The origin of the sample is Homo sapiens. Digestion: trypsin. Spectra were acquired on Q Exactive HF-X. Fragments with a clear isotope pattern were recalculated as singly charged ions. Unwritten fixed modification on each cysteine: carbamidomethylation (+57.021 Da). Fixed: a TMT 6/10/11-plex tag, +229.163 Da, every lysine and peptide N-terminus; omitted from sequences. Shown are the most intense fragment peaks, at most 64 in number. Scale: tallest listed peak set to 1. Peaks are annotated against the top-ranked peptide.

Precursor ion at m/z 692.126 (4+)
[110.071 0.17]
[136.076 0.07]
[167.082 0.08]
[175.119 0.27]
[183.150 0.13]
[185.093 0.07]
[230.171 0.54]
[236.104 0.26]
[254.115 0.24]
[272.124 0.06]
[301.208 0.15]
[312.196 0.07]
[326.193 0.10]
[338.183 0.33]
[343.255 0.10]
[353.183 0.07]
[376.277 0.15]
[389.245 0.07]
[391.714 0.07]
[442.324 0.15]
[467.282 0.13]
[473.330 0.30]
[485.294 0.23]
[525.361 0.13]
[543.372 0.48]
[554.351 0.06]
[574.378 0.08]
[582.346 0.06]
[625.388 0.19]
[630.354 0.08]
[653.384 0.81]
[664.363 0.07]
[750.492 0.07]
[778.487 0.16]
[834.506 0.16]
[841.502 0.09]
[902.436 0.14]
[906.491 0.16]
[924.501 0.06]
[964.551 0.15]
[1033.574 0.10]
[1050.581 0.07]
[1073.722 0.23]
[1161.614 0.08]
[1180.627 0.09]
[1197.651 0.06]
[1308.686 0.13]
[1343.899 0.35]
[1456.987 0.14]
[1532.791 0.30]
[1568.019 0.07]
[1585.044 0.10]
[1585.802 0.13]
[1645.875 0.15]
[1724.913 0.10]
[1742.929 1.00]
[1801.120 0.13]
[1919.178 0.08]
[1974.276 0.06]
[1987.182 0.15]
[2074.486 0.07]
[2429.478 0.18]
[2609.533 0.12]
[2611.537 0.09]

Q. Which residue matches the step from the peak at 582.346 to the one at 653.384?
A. The spacing comes out at 71.038. That corresponds to alanine (A), residue mass 71.037.

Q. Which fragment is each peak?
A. y1 +R 175.12, y8 902.44, y9++ +K 630.35, y12 +GSE 1532.79, y13 +L 1645.88, y14 +P 1742.93, b1 +A 301.21, b3 +PS 485.29, b4 +P 582.35, b5 +A 653.38, b8 +PSS 924.50, y14-H2O 1724.91, b3-H2O 467.28, b8-H2O 906.49, a4 554.35, a5 625.39, internal-PSS-H2O 254.12, internal-PSS 272.12, internal-PSPA 353.18, internal-PLGSEK 841.50, cleaved tag 230.17

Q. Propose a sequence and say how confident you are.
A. APSPAPSSVPLGSEKPSNVSQDR [confident]